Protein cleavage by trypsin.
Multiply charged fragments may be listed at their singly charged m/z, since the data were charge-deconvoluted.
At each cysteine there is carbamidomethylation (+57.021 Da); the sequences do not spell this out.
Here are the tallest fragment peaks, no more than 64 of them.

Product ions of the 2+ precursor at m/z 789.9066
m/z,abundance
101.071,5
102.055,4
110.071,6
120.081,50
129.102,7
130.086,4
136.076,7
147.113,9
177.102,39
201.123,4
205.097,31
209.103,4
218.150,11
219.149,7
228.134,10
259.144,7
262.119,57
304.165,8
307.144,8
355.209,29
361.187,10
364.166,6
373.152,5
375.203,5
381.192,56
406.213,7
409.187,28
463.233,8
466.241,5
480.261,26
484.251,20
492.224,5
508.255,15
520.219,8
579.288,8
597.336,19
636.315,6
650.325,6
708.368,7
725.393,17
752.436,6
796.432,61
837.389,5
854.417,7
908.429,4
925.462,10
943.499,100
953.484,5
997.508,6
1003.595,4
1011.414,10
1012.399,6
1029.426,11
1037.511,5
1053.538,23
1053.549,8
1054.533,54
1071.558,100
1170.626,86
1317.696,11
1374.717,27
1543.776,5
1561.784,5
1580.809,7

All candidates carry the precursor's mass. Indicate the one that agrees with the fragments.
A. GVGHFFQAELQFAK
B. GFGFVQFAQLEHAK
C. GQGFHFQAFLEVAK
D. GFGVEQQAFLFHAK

Answer: B (GFGFVQFAQLEHAK). Looking at matched b and y ions, we get 2 for A, 18 for B, 2 for C and 8 for D.

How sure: near certain, 99%
Identified fragments: 147.113 [y1], 218.150 [y2], 355.209 [y3], 484.251 [y4], 597.336 [y5], 725.393 [y6], 796.432 [y7], 943.499 [y8], 1071.558 [y9], 1170.626 [y10], 1317.696 [y11], 1374.717 [y12], 205.097 [b2], 262.119 [b3], 409.187 [b4], 508.255 [b5], 636.315 [b6], 854.417 [b8], 129.102 [y1-H2O], 130.086 [y1-NH3], 201.123 [y2-NH3], 466.241 [y4-H2O], 708.368 [y6-NH3], 1053.549 [y9-H2O], 1054.533 [y9-NH3], 837.389 [b8-NH3], 177.102 [a2], 381.192 [a4], 480.261 [a5], 209.103 [HA internal], 228.134 [VQ internal], 304.165 [GFV internal], 375.203 [FVQ internal], 101.071 [imm(Q)], 102.055 [imm(E)], 110.071 [imm(H)], 120.081 [imm(F)]